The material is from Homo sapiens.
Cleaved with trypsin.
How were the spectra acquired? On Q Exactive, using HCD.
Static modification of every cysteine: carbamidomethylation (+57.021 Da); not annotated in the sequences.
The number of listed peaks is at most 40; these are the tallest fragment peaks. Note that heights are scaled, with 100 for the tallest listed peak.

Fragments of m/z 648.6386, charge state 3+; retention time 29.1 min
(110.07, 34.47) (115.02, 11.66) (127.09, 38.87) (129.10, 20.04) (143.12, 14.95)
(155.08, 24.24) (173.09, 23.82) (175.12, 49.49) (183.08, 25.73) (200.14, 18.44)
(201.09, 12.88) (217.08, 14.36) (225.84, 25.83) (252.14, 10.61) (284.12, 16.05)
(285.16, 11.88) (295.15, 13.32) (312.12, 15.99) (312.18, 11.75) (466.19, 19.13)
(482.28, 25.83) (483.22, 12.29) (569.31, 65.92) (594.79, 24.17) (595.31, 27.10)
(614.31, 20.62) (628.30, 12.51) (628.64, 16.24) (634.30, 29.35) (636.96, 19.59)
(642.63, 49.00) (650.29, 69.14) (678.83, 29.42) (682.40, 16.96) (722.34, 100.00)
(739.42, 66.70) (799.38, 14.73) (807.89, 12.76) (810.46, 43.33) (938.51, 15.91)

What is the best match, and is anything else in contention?
EAEK[+43.0058]SEDSSGAAGLSGLHR - 0.90

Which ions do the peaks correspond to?
175.12 is y1 +R, 312.18 is y2 +H, 482.28 is y4 +GL, 569.31 is y5 +S, 285.16 is y5(2+), 682.40 is y6 +L, 739.42 is y7 +G, 810.46 is y8 +A, 938.51 is y10 +GA, 614.31 is y13(2+) +DSS, 678.83 is y14(2+) +E, 722.34 is y15(2+) +S, 807.89 is y16(2+) +K[+43.0058], 201.09 is b2 +EA, 295.15 is y2-NH3, 799.38 is y16-NH3(2+), 183.08 is b2-H2O, 312.12 is b3-H2O, 483.22 is b4-H2O, 173.09 is a2, 642.63 is prec-H2O(3+), 217.08 is internal-SE, 110.07 is H immonium

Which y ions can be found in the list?
y1, y2, y4, y5, y6, y7, y8, y10, y13, y14, y15 and y16.

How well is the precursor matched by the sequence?
From the calculated m/z, 648.6400, an error of -2.1 ppm follows.

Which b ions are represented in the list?
b2.